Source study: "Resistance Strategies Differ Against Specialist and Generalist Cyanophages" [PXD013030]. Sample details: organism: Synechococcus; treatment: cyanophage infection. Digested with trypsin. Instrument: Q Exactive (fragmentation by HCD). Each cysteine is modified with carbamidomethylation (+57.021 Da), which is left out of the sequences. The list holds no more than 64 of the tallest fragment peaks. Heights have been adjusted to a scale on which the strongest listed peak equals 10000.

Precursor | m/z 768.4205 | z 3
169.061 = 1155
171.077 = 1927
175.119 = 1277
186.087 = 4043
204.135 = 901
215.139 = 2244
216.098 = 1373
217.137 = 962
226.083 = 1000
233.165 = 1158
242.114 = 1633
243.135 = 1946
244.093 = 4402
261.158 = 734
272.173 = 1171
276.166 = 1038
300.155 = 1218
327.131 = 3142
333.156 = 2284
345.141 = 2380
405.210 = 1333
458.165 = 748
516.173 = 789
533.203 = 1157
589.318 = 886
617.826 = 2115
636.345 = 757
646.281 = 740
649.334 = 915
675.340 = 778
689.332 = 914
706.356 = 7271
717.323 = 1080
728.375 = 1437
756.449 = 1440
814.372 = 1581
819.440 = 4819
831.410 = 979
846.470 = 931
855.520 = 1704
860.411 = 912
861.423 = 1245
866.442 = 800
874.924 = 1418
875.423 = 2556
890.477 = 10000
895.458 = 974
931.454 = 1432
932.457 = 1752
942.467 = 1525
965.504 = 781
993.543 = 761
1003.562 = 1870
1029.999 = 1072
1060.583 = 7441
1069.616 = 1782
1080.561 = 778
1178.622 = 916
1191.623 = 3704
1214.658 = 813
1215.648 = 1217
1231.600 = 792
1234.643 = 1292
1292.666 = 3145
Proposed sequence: KMLAQLAVVDPGSFSNVVATAKG
Probability: 90%
Modified residues: none
Calculated monoisotopic mass: 2302.2355 Da
Mass error: +1.8 ppm
Intensity explained: 11%
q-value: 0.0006
Order not fixed by the main ion series: K1-A7, P11-G12, S15-A21, K22-G23
Fragment ions: [(204.135, "y2 +KG"), (846.470, "y9"), (993.543, "y10 +F"), (1080.561, "y11 +S"), (1234.643, "y13 +PG"), (617.826, "y13++"), (675.340, "y14++ +D"), (756.449, "b7"), (855.520, "b8 +V"), (1069.616, "b10 +VD")]